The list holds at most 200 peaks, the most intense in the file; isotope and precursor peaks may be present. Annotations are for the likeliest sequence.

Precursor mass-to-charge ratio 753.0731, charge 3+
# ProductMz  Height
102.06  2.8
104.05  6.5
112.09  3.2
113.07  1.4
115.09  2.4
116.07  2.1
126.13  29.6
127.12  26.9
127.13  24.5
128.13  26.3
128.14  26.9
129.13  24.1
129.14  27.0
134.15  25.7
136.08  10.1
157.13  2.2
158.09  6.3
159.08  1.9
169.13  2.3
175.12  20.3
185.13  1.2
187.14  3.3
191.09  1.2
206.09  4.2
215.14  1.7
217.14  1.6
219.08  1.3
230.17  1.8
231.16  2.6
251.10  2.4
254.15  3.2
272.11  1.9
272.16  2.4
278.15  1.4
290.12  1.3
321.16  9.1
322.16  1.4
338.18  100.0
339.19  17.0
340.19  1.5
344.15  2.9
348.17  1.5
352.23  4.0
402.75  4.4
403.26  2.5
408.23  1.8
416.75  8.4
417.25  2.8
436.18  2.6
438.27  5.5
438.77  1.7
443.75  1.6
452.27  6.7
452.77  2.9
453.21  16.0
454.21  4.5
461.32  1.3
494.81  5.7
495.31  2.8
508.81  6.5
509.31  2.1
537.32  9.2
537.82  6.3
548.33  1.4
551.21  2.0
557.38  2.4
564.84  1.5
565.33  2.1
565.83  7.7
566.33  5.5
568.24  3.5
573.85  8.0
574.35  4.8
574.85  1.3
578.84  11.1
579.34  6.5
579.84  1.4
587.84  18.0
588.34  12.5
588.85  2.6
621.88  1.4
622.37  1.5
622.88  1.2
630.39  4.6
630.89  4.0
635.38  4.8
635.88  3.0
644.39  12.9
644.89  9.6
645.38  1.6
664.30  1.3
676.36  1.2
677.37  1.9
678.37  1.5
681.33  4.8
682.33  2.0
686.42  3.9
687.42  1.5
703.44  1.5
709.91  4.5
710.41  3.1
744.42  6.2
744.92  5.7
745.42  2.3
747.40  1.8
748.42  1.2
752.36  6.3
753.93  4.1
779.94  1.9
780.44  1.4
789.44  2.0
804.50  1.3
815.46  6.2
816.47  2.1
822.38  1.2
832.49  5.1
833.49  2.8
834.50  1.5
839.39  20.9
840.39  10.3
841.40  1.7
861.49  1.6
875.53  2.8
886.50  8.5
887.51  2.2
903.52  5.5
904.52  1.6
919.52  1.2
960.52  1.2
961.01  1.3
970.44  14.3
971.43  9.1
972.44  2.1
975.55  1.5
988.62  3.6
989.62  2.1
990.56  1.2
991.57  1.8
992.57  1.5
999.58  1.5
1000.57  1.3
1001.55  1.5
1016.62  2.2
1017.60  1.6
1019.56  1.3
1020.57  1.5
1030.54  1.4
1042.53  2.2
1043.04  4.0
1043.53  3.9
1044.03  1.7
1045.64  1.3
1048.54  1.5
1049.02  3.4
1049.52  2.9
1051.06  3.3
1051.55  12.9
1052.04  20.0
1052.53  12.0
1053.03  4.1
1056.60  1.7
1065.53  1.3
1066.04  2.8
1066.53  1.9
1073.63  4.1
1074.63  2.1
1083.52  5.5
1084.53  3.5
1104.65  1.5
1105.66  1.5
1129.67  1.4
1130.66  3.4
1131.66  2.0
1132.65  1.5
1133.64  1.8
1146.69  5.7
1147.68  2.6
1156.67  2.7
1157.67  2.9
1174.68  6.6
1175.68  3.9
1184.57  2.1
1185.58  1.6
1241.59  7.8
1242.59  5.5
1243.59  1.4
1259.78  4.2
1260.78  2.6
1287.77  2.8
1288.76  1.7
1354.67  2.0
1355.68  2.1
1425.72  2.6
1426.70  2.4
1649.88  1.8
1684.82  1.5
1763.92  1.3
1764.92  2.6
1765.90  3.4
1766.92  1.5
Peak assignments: 175.12: y1 +R | 338.18: y2 +Y | 453.21: y3 +D | 568.24: y4 +D | 681.33: y5 +L | 839.39: y7 +SA | 970.44: y8 +M | 1083.52: y9 +L | 1184.57: y10 +T | 1241.59: y11 +G | 1354.67: y12 +L | 1425.72: y13 +A | 461.32: b1 +(tmtpro)-R | 231.16: b1²⁺ | 703.44: b3 +LE | 352.23: b3²⁺ | 832.49: b4 +E | 416.75: b4²⁺ | 903.52: b5 +A | 452.27: b5²⁺ | 1016.62: b6 +L | 508.81: b6²⁺ | 1073.63: b7 +G | 537.32: b7²⁺ | 1174.68: b8 +T | 587.84: b8²⁺ | 1287.77: b9 +L | 644.39: b9²⁺ | 709.91: b10²⁺ +M | 158.09: y1-NH3 | 321.16: y2-NH3 | 436.18: y3-NH3 | 551.21: y4-NH3 | 664.30: y5-NH3 | 557.38: b2-NH3 | 686.42: b3-NH3 | 815.46: b4-NH3 | 408.23: b4-NH3²⁺ | 886.50: b5-NH3 | 443.75: b5-NH3²⁺ | 999.58: b6-NH3 | 1056.60: b7-NH3 | 1156.67: b8-H2O | 578.84: b8-H2O²⁺ | 635.38: b9-H2O²⁺ | 744.42: b11-H2O²⁺ | 779.94: b12-H2O²⁺ | 804.50: a4 | 875.53: a5 | 988.62: a6 | 1045.64: a7 | 1146.69: a8 | 1259.78: a9 | 747.40: prec-NH3³⁺ | 157.13: int(AL-CO) | 159.08: int(GT) | 185.13: int(AL) | 187.14: int(TL-CO) | 191.09: int(MS-CO) | 215.14: int(TL) | 219.08: int(MS) | 254.15: int(LGT-H2O) | 272.11: int(MSA-H2O) | 272.16: int(LGT) | 290.12: int(MSA) | 344.15: int(LDD) | 102.06: immonium E | 104.05: immonium M | 112.09: immonium R-NH3 | 136.08: immonium Y | 126.13: tag reporter | 127.12: tag reporter | 127.13: tag reporter | 128.13: tag reporter | 128.14: tag reporter | 129.13: tag reporter | 129.14: tag reporter | 134.15: tag reporter | 322.16: y2-NH3+i | 339.19: y2+i | 340.19: y2+2i | 417.25: b4²⁺+i | 452.77: b5²⁺+i | 454.21: y3+i | 509.31: b6²⁺+i | 537.82: b7²⁺+i | 579.34: b8-H2O²⁺+i | 579.84: b8-H2O²⁺+2i | 588.34: b8²⁺+i | 588.85: b8²⁺+2i | 635.88: b9-H2O²⁺+i | 644.89: b9²⁺+i | 682.33: y5+i | 687.42: b3-NH3+i | 710.41: b10²⁺+i | 744.92: b11-H2O²⁺+i | 745.42: b11-H2O²⁺+2i | 780.44: b12-H2O²⁺+i | 816.47: b4-NH3+i | 833.49: b4+i | 834.50: b4+2i | 840.39: y7+i | 841.40: y7+2i | 887.51: b5-NH3+i | 904.52: b5+i | 971.43: y8+i | 972.44: y8+2i | 989.62: a6+i | 1074.63: b7+i | 1084.53: y9+i | 1157.67: b8-H2O+i | 1175.68: b8+i | 1185.58: y10+i | 1242.59: y11+i | 1243.59: y11+2i | 1260.78: a9+i | 1288.76: b9+i | 1355.68: y12+i
Plausible peptides:
* (tmtpro)-RLEEALGTLMSALDDYR - 90%
Modified residues: a TMTpro tag on the N-terminus; Theoretical neutral mass: 2256.1745 Da; Precursor mass error: +10.2 ppm; Share of listed intensity explained: 77%; Bond coverage: 14 of 16; Species: Mus musculus; Measured neutral mass: 2256.197 Da; Residues whose order the peaks leave open: L2-E3, S11-A12

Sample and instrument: Species sampled: Mus musculus. Sample details: material: medial prefrontal cortex. The digestion used trypsin. Mass spectrometer used: Orbitrap Fusion Lumos.